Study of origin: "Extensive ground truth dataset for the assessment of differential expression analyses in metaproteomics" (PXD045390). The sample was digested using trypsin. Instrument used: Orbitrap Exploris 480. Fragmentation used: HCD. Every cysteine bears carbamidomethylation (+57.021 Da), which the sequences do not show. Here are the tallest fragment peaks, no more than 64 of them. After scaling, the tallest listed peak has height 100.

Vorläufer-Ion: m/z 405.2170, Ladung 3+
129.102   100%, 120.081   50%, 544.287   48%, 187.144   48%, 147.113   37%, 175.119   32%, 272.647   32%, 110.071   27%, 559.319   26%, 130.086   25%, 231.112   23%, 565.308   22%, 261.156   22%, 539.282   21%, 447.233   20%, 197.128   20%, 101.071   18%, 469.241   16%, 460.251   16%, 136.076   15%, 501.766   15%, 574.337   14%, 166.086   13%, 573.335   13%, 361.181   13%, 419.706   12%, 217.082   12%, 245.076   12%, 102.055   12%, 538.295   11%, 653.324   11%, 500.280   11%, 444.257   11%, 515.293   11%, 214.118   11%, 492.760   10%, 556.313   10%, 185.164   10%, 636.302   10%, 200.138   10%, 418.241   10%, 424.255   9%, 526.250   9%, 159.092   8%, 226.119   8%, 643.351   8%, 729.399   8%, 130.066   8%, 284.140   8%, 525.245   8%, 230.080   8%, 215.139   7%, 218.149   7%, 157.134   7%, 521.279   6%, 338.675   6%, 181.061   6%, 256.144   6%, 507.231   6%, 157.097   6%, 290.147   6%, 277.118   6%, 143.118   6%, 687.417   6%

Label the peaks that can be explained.
y1 +K (147.113) | y2 +N (261.156) | y3 +W (447.233) | y4 +P (544.287) | y4^2+ (272.647) | b5 (556.313) | y1-H2O (129.102) | y1-NH3 (130.086) | b4-NH3 (424.255) | b5-H2O (538.295) | b5-NH3 (539.282) | b6-NH3 (653.324) | a1 (101.071) | imm. W (159.092)

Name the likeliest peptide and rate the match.
  QLKADNPWNK (prob. 99%)

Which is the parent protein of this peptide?
Dipeptide binding component of ABC transporter (dppA, Q1ML81, Rhizobium johnstonii), residues 120 to 129 (shared; other genes: 10).

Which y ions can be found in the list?
y1, y2, y3 and y4.

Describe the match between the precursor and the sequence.
The m/z calculates to 405.2157, so the error is +3.3 ppm.